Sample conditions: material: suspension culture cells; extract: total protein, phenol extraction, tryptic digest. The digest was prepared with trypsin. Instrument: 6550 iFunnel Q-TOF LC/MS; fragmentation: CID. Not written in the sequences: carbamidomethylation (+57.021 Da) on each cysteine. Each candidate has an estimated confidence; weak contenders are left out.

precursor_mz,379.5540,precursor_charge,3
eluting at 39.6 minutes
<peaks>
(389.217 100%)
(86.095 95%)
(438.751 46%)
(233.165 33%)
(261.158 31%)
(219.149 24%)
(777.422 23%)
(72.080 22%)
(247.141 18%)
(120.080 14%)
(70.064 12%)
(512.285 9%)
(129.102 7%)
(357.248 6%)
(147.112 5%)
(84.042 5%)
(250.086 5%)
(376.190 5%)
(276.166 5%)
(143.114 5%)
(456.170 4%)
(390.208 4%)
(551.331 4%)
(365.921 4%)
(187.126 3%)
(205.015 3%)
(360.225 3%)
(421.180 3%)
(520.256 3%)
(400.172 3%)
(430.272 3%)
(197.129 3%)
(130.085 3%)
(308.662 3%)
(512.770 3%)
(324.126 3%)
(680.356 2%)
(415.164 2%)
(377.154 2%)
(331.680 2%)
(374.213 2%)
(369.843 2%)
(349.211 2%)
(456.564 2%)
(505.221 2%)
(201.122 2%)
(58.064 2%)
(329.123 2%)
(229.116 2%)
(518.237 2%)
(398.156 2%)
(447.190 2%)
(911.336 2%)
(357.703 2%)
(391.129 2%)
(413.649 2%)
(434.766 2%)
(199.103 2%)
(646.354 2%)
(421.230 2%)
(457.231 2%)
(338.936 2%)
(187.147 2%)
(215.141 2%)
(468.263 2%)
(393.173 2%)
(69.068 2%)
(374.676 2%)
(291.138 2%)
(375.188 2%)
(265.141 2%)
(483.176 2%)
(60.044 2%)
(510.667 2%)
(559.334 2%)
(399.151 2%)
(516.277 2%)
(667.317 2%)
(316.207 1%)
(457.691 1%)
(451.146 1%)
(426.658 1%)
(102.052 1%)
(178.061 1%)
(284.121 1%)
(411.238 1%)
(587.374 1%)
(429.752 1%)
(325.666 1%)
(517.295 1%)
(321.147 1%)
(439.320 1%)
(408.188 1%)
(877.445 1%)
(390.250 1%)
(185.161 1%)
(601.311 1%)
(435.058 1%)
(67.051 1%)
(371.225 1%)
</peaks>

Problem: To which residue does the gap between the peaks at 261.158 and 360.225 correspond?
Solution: Here the gap is 99.067, a match for valine (V) with its residue mass of 99.068.

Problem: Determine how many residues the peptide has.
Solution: 10 residues long.

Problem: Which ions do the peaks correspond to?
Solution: {"y1 +K": 147.112, "y3 +PL": 357.248, "y5 +GH": 551.331, "y5++": 276.166, "y7 +PE": 777.422, "y7++": 389.217, "y8++ +V": 438.751, "y9++ +F": 512.285, "b2 +IF": 261.158, "b3 +V": 360.225, "b8": 877.445, "y1-H2O": 129.102, "y1-NH3": 130.085, "y6-H2O++": 331.680, "y8-H2O++": 429.752, "a2": 233.165, "internal VP": 197.129, "internal FV-CO": 219.149, "internal FV": 247.141, "internal PEG": 284.121, "internal PEGH": 421.180, "internal PEGHP": 518.237, "imm(P)": 70.064, "imm(V)": 72.080, "imm(L/I)": 86.095, "imm(F)": 120.080}

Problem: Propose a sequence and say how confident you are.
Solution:
* IFVPEGHPLK	confident

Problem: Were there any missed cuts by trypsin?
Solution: No site was missed.

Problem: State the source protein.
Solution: pyruvate decarboxylase (L484_012030, W9QRW2, Morus notabilis), residues 392 to 401.

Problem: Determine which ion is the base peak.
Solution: At m/z 389.217 the ion is y7++, which denotes the last 7 residues (PEGHPLK), charge 2+.

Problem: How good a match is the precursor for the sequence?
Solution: The m/z calculates to 379.5536, so the error is +1.0 ppm.